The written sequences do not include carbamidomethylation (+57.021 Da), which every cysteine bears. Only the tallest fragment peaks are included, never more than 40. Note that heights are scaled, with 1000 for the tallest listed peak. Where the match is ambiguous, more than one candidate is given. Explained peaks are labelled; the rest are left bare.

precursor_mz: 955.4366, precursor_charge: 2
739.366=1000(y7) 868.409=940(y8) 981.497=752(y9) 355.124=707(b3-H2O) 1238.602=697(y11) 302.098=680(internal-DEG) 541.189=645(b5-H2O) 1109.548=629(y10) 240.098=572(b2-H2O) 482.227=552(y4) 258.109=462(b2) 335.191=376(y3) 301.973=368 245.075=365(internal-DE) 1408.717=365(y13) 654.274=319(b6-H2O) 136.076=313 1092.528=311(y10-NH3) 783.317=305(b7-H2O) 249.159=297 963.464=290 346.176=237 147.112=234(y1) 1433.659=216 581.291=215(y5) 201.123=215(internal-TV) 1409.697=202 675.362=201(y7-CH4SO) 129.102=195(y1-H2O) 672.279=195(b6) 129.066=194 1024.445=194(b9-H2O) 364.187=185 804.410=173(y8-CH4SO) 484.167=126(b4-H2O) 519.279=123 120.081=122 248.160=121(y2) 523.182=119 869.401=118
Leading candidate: EQDEGLEQLEGTVM(+15.99)STK
Posterior probability: 99%
Matched intensity: 81% | Backbone bonds with an ion: 12 of 16 | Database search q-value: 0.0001 | Precursor neutral mass: 1908.859 Da | Stretches of unproven order: E1-Q2, D3-E4, G5-L6, G11-T12

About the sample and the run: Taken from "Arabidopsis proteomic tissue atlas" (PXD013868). The specimen is from Arabidopsis thaliana. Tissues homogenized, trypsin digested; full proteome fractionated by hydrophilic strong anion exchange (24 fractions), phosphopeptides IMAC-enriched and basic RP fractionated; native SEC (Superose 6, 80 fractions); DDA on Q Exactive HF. Sample conditions: strain: Columbia-0; genotype: wild type. Proteolysis: trypsin. The spectra come from Q Exactive HF, and fragmentation was by HCD.